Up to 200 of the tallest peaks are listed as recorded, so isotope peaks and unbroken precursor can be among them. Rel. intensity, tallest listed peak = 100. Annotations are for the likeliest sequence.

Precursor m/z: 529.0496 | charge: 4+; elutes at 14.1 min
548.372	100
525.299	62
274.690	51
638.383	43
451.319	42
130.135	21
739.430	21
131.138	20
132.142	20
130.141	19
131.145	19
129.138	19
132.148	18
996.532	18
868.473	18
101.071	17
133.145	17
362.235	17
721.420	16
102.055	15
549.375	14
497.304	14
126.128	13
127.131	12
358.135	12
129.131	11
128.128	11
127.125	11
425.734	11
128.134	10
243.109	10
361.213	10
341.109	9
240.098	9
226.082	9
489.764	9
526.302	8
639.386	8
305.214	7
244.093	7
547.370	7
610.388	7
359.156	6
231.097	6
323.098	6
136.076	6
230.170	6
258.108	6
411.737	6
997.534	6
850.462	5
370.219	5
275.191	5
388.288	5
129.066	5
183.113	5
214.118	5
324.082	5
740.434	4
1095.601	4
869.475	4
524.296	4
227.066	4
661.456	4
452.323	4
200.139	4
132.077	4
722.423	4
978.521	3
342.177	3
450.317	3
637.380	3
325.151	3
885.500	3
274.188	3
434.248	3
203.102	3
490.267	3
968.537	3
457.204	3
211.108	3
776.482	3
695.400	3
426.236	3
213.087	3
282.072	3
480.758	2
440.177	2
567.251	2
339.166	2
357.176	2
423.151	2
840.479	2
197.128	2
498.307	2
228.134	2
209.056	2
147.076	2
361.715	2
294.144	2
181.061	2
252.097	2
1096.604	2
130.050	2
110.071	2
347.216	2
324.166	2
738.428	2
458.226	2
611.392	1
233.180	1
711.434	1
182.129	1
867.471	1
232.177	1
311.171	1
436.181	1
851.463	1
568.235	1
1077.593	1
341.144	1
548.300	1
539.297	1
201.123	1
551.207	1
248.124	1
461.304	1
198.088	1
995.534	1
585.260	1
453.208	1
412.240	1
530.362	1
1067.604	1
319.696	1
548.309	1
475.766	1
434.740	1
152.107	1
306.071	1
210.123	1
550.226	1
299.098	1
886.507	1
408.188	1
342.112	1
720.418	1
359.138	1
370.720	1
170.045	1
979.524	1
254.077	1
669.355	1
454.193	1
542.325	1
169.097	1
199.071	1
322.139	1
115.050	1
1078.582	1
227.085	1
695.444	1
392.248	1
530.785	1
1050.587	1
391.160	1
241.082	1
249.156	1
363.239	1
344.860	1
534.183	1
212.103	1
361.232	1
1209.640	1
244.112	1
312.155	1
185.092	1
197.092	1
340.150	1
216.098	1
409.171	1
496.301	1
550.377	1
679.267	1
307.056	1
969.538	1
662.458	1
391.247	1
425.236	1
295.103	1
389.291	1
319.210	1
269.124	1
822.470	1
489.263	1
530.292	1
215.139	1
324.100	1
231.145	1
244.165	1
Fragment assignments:
mz,ion
451.319,y1 +K(tmtpro)
548.372,y2 +P
274.690,y2^2
661.456,y3 +L
776.482,y4 +D
362.235,b1 +(tmtpro)-G
525.299,b2 +Y
638.383,b3 +L
739.430,b4 +T
868.473,b5 +E
996.532,b6 +Q
1095.601,b7 +V
1209.640,b8 +N
530.362,y2-H2O
867.471,y12-H2O^2
721.420,b4-H2O
850.462,b5-H2O
978.521,b6-H2O
1077.593,b7-H2O
1078.582,b7-NH3
497.304,a2
610.388,a3
711.434,a4
840.479,a5
968.537,a6
1067.604,a7
197.128,internal LT-H2O
200.139,internal QV-CO
203.102,internal TE-CO
213.087,internal TE-H2O
214.118,internal VN
215.139,internal LT
216.098,internal QD-CO
228.134,internal QV
231.097,internal TE
240.098,internal EQ-H2O
243.109,internal NQ
244.093,internal QD
258.108,internal EQ
339.166,internal EQV-H2O
341.144,internal TEQ-H2O
342.177,internal QVN
357.176,internal EQV
358.135,internal NQD
359.156,internal TEQ
457.204,internal VNQD
458.226,internal TEQV
101.071,immonium Q
102.055,immonium E
136.076,immonium Y
305.214,cleaved tag
126.128,tag reporter
127.125,tag reporter
127.131,tag reporter
128.128,tag reporter
128.134,tag reporter
129.131,tag reporter
129.138,tag reporter
130.135,tag reporter
130.141,tag reporter
131.138,tag reporter
131.145,tag reporter
132.142,tag reporter
132.148,tag reporter
133.145,tag reporter
244.112,internal NQ 13C
275.191,y2^2 13C
359.138,internal NQD 13C
363.239,b1 13C
452.323,y1 13C
498.307,a2 13C
526.302,b2 13C
549.375,y2 13C
550.377,y2 13C2
611.392,a3 13C
639.386,b3 13C
662.458,y3 13C
722.423,b4-H2O 13C
740.434,b4 13C
851.463,b5-H2O 13C
869.475,b5 13C
969.538,a6 13C
979.524,b6-H2O 13C
997.534,b6 13C
1096.604,b7 13C
Matches:
- (tmtpro)-GYLTEQVNQDLPK(tmtpro), confident
Monoisotopic mass: 2112.1712 Da
Explained intensity: 78%
Bonds covered: 12 of 12
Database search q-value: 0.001
Source protein: Phosphoenolpyruvate carboxykinase [GTP], mitochondrial (Pck2, Q8BH04)
Location: 612-624
Precursor neutral mass: 2112.169 Da

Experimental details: Sample source (organism): Mus musculus. Sample details: material: hematopoietic progenitor cells; extract: total proteome; mixed genotypes: Csnk1a1 wild type, heterozygous floxed, haploinsufficient, E98V mutant; fraction: 28. Proteolytic enzyme: trypsin. Instrument: Orbitrap Exploris 480 (fragmentation by HCD).